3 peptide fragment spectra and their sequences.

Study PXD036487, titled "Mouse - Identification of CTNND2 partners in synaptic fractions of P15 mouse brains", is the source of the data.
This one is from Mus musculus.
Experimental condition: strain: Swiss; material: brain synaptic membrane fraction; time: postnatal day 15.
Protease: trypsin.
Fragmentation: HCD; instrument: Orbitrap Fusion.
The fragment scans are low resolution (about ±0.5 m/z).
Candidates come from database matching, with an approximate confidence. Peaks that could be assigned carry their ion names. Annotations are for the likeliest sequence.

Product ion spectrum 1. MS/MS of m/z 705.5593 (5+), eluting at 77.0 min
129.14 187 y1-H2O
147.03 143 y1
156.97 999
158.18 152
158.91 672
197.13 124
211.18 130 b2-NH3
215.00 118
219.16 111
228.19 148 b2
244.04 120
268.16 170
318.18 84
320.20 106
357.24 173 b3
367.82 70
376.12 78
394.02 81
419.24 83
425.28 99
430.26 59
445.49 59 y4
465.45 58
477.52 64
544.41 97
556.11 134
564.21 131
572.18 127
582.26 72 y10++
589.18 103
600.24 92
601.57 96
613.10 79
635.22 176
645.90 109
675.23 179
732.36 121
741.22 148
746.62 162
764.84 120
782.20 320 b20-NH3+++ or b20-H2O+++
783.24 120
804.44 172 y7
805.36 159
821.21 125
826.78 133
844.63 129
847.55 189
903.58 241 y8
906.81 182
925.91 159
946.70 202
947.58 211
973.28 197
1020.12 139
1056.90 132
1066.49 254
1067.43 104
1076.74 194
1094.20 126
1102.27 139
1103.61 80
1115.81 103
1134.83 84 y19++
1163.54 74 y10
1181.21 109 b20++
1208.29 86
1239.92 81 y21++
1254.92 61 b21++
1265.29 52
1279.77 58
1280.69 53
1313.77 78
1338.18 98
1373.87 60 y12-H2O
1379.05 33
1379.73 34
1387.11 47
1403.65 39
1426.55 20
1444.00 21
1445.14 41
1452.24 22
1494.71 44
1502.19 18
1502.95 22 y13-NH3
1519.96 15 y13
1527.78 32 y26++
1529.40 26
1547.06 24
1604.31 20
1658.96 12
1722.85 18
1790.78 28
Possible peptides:
1. LNELADQDFPLHPRENDQLDFIVETEGLKK, 99%
Precursor mass error: -0.8 ppm; Share of listed intensity explained: 19%; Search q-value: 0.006

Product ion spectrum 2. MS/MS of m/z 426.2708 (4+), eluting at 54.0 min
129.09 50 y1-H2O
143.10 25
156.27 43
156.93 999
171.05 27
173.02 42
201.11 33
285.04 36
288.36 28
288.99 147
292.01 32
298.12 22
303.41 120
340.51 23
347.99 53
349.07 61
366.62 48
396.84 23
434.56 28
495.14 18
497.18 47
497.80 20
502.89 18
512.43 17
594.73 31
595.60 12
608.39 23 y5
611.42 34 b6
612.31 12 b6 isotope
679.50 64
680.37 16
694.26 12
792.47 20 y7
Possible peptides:
1. VVKVANVSLLALYKGK, 90%
Precursor mass error: -0.7 ppm; Share of listed intensity explained: 6%; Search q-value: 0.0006; Protein match: Small ribosomal subunit protein uS12 (Rps23, P62267); Protein's organism: Mus musculus

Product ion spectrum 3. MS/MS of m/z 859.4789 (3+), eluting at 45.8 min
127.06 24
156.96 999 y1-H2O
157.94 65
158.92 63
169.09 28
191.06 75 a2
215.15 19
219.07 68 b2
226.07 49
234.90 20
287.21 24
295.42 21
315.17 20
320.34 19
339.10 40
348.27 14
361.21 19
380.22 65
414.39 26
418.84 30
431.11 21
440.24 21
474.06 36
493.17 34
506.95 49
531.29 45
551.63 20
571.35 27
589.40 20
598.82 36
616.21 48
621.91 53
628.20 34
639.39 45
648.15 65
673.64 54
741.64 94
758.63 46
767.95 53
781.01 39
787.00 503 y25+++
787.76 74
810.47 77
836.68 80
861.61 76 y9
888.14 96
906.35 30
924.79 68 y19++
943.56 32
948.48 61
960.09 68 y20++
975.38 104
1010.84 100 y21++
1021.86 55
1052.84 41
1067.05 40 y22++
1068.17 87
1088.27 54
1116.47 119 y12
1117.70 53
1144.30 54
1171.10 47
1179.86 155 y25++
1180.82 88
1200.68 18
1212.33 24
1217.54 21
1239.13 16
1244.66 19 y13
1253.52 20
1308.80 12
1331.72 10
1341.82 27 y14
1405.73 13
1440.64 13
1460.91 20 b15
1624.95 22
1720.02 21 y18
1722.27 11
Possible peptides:
1. M(ox)APGALTAKPPLAPKPGTTVASGVTAR, 90%
Precursor mass error: -0.3 ppm; Share of listed intensity explained: 48%; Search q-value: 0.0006; Protein match: TBC1 domain family member 10B (Tbc1d10b, Q8BHL3); Protein's organism: Mus musculus